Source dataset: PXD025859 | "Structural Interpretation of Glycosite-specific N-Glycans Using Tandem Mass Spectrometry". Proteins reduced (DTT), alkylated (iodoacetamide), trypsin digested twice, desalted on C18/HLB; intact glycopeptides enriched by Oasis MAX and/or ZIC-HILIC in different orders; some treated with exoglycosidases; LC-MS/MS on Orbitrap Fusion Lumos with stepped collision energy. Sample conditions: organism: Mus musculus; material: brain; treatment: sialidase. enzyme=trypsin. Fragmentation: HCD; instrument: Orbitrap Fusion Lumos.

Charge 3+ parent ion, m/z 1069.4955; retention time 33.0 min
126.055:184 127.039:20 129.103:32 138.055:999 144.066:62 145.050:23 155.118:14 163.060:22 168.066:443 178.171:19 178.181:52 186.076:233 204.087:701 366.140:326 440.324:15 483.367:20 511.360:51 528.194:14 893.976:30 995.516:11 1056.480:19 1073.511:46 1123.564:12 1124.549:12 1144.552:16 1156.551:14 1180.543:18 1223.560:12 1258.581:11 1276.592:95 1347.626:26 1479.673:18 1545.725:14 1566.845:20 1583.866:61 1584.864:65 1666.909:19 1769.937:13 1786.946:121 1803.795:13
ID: no peptide assigned
Precursor neutral mass: 3205.465 Da